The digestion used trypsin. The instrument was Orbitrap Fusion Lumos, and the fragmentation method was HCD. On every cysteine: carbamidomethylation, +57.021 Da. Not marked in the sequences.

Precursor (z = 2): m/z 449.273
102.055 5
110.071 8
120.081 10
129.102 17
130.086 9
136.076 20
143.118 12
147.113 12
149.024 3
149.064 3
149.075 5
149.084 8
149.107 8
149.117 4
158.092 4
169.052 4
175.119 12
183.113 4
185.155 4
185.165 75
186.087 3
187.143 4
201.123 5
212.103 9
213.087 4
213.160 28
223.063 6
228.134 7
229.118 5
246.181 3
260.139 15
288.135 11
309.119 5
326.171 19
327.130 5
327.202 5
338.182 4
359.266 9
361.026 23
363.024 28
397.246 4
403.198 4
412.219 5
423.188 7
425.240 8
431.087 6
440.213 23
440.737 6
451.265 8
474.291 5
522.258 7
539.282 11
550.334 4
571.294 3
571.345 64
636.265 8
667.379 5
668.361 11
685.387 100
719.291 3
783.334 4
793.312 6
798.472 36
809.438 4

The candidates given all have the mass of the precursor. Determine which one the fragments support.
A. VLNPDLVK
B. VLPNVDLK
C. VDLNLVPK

A, peptide VLNPDLVK. Matching b and y ions: 10 for A, 5 for B and 2 for C.

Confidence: firm
Assignments:
147.113 → y1 +K
246.181 → y2 +V
359.266 → y3 +L
474.291 → y4 +D
571.345 → y5 +P
685.387 → y6 +N
798.472 → y7 +L
213.160 → b2 +VL
327.202 → b3 +N
539.282 → b5 +PD
129.102 → y1-H2O
130.086 → y1-NH3
667.379 → y6-H2O
668.361 → y6-NH3
522.258 → b5-NH3
185.165 → a2
201.123 → internal DL-CO
212.103 → internal NP
213.087 → internal PD
228.134 → internal LN
229.118 → internal DL
326.171 → internal PDL
327.130 → internal NPD
425.240 → internal PDLV
440.213 → internal LNPD